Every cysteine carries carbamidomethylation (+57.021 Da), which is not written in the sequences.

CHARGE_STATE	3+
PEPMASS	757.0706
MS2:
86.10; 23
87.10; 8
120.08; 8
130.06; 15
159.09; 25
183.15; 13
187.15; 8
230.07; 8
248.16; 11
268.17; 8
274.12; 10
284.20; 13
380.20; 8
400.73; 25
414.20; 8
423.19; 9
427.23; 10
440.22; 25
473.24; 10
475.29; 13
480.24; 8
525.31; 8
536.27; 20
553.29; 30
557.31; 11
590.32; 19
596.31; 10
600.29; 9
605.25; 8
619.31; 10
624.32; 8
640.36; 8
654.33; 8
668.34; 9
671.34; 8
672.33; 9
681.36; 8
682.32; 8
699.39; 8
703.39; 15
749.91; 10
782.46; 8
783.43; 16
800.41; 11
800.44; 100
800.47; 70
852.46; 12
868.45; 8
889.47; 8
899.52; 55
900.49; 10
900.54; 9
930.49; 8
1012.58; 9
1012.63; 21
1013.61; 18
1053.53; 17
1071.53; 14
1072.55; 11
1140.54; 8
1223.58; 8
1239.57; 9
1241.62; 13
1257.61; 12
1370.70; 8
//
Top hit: VVSLNGELGDSWIVPLDNLTK, 0.90
Mods: none
Calculated monoisotopic mass: 2268.2002 Da
Precursor mass error: -4.5 ppm
Intensity explained: 43%
Backbone bonds with an ion: 8 of 20
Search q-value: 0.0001
Protein: Podocalyxin (PODXL, O00592)
Species: Homo sapiens
Order not fixed by the main ion series: V1-S11, N18-L19, T20-K21
What each peak is: y2 (248.16), y4 (475.29), y5 (590.32), y6 (703.39), y7 (800.44), y7++ (400.73), y8 (899.52), b11 (1071.53), b12 (1257.61), b13 (1370.70), y7-H2O (782.46), y7-NH3 (783.43), b3-H2O (268.17), b6-NH3 (553.29), b7-H2O (681.36), b11-H2O (1053.53), LNGE internal (414.20), imm L/I (86.10), imm W (159.09)

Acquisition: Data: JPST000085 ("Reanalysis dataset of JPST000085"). Sample: Homo sapiens. Sample details: strain: 585A1 induced pluripotent stem cell line; material: cells. The proteins had been digested by trypsin. The mass spectrometer was TripleTOF 5600.